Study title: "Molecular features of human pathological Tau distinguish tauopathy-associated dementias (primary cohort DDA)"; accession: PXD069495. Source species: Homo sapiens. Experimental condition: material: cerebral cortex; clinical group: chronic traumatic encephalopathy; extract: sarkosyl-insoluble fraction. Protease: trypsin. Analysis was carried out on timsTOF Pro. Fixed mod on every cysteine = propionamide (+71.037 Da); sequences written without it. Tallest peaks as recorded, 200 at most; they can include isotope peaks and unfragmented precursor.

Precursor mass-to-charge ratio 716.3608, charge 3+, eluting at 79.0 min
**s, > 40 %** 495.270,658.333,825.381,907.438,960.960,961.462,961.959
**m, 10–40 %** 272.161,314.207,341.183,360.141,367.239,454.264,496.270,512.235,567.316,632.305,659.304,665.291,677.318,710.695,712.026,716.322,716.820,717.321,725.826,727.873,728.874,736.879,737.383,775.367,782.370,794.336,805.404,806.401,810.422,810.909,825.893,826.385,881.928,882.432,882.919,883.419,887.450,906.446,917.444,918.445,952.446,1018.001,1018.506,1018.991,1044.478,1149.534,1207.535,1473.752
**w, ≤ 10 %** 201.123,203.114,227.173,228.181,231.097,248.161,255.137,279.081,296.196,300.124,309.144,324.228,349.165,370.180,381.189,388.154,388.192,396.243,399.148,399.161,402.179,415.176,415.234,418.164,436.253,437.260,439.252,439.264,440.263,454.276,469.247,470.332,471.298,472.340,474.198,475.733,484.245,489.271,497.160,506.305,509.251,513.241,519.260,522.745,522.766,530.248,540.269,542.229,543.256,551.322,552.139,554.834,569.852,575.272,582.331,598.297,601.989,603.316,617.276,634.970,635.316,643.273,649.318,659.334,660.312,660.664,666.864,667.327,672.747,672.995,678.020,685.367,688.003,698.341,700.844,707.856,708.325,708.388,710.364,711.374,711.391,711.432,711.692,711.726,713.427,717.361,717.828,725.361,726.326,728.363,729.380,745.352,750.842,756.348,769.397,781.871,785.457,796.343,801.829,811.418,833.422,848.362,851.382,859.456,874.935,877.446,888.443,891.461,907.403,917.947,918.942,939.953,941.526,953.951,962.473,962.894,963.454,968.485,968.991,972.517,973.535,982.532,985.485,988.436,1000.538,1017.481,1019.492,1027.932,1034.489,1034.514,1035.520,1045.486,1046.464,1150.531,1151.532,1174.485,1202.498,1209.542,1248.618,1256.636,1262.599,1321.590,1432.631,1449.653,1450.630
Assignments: b(2) 227.173 | y(2) 248.161 | internal-LSA 272.161 | b(3)-H2O 296.196 | b(3) 314.207 | b(4)-H2O 367.239 | internal-IQNY 519.260 | y(8)(2+) 522.745 | internal-YHLE 543.256 | y(5) 665.291 | prec-H2O(3+) 710.364 | prec-NH3(3+) 710.695 | y(12)(2+) 781.871 | y(6) 794.336 | y(13)(2+) 825.381 | b(15)-NH3(2+) 877.446 | y(14)(2+) 881.928 | y(14)(2+)+i 882.432 | y(7) 907.403 | y(15)(2+) 917.444 | y(15)(2+)+i 917.947 | y(15)(2+)+2i 918.445 | y(15)(2+)+3i 918.942 | y(16)-NH3(2+) 952.446 | y(16)(2+) 960.960 | y(16)(2+)+i 961.462 | y(16)(2+)+2i 961.959 | y(8) 1044.478 | y(8)+i 1045.486 | y(9) 1207.535 | y(10) 1321.590 | y(11)-NH3 1432.631 | y(11) 1449.653
Match: LLSALSIQNYHLECNETK
Reliability: firm, 99%
PTMs: only the fixed ones
Chemical formula: C93H151N25O31S
Calculated monoisotopic mass: 2146.0729 Da
Mass error: -5.7 ppm
Matched intensity: 29%
Bonds covered: 13 of 17
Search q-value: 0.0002
From protein: Spectrin beta chain, non-erythrocytic 1 (SPTBN1, Q01082)
Taxon: Homo sapiens
Neutral mass: 2146.061 Da
Termini: one end was not made by the enzyme
Stretches of unproven order: C14-E16, T17-K18